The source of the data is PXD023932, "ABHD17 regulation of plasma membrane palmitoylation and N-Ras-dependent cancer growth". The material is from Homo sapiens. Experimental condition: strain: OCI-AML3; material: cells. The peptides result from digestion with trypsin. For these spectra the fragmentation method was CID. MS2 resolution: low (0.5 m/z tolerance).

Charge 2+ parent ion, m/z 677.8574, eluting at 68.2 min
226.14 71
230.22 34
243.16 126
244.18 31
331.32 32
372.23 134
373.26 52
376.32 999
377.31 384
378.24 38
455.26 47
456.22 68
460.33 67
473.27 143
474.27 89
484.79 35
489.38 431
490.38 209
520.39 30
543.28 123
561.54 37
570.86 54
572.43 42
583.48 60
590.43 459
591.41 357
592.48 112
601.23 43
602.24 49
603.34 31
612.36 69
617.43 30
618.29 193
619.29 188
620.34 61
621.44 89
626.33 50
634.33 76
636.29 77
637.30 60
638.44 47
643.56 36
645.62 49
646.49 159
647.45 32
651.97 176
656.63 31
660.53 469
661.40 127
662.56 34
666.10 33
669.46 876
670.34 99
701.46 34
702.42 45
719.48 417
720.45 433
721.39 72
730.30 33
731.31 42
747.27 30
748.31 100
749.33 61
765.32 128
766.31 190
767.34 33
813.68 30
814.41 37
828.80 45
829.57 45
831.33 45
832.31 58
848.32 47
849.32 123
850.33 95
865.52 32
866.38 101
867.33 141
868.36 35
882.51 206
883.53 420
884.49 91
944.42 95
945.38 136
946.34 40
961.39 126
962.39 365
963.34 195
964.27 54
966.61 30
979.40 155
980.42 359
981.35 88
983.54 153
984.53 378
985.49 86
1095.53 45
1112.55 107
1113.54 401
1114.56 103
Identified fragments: y1+ 376.32 | y2+ 489.38 | y3+ 590.43 | y4+ 719.48 | y5+ 882.51 | y6+ 983.54 | y7+ 1112.55 | b2+ 243.16 | b3+ 372.23 | b4+ 473.27 | b5+ 636.29 | b6+ 765.32 | b7+ 866.38 | b8+ 979.40 | y3-H2O+ 572.43 | y4-H2O+ 701.46 | y4-NH3+ 702.42 | y5-NH3+ 865.52 | y6-NH3+ 966.61 | b2-NH3+ 226.14 | b4-H2O+ 455.26 | b4-NH3+ 456.22 | b5-H2O+ 618.29 | b6-H2O+ 747.27 | b6-NH3+ 748.31 | b7-H2O+ 848.32 | b7-NH3+ 849.32 | b8-H2O+ 961.39 | b8-NH3+ 962.39 | b6-NH3+ M+1 749.33 | b8-NH3+ M+1 963.34
Possible identities: {"NQETYETLK[+229.1629]": "99%"}
Theoretical neutral mass: 1353.6979 Da; Source protein: High affinity immunoglobulin epsilon receptor subunit gamma (FCER1G, P30273); Residues: 72-80; Organism: Homo sapiens